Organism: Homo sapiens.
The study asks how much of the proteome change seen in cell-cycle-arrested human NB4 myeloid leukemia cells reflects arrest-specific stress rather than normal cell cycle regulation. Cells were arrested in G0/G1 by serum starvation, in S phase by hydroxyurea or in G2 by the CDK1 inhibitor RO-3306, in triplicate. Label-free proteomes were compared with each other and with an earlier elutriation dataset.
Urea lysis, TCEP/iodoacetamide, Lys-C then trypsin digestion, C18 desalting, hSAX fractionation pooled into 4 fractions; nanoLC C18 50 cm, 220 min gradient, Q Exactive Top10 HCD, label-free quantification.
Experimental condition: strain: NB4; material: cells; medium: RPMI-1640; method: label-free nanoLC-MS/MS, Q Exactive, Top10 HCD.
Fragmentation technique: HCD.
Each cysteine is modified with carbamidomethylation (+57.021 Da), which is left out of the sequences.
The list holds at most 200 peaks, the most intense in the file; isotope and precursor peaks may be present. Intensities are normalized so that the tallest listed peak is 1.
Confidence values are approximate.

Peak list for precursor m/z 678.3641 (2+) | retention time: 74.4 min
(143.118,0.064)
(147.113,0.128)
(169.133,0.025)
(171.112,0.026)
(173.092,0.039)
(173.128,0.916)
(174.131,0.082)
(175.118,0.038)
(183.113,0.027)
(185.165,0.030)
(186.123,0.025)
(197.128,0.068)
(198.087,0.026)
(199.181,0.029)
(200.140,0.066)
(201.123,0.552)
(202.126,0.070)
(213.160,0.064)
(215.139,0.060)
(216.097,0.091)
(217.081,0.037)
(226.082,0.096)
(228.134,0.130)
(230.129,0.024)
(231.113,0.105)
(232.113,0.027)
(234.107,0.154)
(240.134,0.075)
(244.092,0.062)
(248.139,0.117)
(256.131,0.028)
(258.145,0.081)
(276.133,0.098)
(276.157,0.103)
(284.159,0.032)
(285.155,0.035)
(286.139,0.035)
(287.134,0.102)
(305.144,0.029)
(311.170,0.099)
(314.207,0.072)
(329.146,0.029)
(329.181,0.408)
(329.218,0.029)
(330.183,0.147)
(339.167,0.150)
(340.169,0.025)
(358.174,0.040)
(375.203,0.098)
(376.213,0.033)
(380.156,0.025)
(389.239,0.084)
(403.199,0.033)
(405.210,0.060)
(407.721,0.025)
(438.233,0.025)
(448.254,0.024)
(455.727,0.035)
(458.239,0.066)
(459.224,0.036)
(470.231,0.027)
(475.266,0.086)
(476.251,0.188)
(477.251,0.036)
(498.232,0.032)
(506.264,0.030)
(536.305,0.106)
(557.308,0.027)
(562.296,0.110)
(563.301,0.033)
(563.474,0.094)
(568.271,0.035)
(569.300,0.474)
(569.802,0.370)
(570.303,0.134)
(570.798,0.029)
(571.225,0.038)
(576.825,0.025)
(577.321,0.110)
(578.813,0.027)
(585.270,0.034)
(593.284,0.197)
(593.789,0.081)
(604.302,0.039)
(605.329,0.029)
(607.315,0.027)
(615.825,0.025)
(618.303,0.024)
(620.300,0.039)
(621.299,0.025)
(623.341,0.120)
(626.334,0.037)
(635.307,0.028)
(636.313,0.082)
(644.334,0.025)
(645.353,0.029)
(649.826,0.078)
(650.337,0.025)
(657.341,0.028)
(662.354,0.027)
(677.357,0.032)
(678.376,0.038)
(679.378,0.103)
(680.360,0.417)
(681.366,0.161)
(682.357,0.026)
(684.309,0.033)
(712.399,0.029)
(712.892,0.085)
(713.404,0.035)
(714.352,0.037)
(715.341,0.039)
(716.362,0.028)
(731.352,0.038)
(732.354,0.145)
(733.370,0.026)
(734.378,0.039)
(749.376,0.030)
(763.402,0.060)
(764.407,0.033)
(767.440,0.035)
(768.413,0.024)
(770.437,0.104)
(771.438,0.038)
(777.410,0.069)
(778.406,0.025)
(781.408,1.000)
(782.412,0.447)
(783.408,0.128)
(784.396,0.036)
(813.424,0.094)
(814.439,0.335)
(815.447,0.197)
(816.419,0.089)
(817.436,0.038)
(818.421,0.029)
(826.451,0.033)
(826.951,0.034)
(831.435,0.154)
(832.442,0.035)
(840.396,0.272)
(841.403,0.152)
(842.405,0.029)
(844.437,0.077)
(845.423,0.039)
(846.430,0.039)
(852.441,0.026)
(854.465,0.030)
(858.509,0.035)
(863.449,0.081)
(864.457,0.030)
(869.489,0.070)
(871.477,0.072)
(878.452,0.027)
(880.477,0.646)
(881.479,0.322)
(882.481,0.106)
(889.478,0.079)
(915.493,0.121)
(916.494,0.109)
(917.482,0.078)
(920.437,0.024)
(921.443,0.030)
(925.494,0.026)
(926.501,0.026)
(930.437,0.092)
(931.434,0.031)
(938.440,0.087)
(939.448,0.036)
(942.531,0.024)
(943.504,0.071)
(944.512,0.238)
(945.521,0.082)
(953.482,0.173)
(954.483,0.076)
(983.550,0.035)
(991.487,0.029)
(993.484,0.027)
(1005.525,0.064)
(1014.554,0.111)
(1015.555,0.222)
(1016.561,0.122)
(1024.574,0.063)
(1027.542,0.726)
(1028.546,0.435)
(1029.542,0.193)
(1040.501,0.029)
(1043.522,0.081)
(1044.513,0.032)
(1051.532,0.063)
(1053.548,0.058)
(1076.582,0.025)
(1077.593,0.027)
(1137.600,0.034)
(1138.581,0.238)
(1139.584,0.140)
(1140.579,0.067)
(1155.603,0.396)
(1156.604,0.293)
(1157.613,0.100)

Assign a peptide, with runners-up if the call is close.
TVQFVTGSFIEK
Confidence: 99%

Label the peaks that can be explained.
147.113: y1; 173.128: a2; 174.131: a2 iso1; 183.113: b2-H2O; 200.140: VQ-CO internal; 201.123: b2; 202.126: b2 iso1; 228.134: VQ internal; 248.139: QF-CO internal; 258.145: y2-H2O; 276.133: QF internal; 276.157: y2; 311.170: b3-H2O; 329.181: b3; 330.183: b3 iso1; 375.203: VQF internal; 389.239: y3; 405.210: FVTG internal; 448.254: a4; 458.239: b4-H2O; 459.224: b4-NH3; 476.251: b4; 477.251: b4 iso1; 536.305: y4; 557.308: b5-H2O; 569.300: y10-H2O(2+); 569.802: y10-H2O(2+) iso1; 570.303: y10-H2O(2+) iso2; 605.329: y5-H2O; 623.341: y5; 662.354: y6-H2O; 680.360: y6; 681.366: y6 iso1; 716.362: b7-NH3; 763.402: y7-H2O; 764.407: y7-H2O iso1; 781.408: y7; 782.412: y7 iso1; 783.408: y7 iso2; 863.449: y8-NH3; 864.457: y8-NH3 iso1; 880.477: y8; 881.479: y8 iso1; 882.481: y8 iso2; 1027.542: y9; 1028.546: y9 iso1; 1029.542: y9 iso2; 1137.600: y10-H2O; 1138.581: y10-NH3; 1139.584: y10-NH3 iso1; 1140.579: y10-NH3 iso2; 1155.603: y10; 1156.604: y10 iso1; 1157.613: y10 iso2

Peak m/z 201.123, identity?
m/z 201.123 = b2; the first 2 residues (TV), charge 1+.

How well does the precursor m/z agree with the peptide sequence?
The expected m/z is 678.3639, making the error +0.3 ppm.